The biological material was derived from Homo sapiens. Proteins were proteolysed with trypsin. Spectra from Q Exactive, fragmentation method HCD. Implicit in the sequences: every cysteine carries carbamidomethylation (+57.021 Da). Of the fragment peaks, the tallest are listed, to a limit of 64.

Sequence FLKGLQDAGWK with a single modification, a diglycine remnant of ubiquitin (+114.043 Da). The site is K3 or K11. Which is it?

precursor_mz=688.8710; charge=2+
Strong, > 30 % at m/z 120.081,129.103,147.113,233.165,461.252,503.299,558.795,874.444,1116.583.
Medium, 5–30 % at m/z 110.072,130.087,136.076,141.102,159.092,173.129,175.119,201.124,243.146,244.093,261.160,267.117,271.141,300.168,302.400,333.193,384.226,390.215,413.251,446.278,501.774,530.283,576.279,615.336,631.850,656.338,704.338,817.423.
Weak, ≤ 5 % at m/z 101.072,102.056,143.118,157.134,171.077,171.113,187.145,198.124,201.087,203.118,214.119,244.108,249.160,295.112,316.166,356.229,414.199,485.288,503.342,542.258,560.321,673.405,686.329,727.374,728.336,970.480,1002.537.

Localized to K3: FLK(+114.04)GLQDAGWK. Agreement with y4 at 461.252, b3 at 503.299 and y8 at 874.444 is found for K3 but not for K11.

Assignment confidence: secure
Peaks accounted for: 101.072 Imm-Q | 120.081 Imm-F | 129.103 y1-H2O | 130.087 y1-NH3 | 143.118 int. GL-CO | 147.113 y1 | 159.092 Imm-W | 171.113 int. GL | 233.165 a2 | 244.093 int. QD | 244.108 int. GW | 261.160 b2 | 300.168 int. K(+114.04)G | 316.166 y2-NH3 | 333.193 y2 | 356.229 int. LK(+114.04) | 390.215 y3 | 413.251 int. LK(+114.04)G | 414.199 int. GLQD | 461.252 y4 | 485.288 b3-H2O | 503.299 b3 | 558.795 y9++ | 560.321 b4 | 576.279 y5 | 615.336 y10++ | 673.405 b5 | 686.329 y6-H2O | 704.338 y6 | 817.423 y7 | 874.444 y8 | 1116.583 y9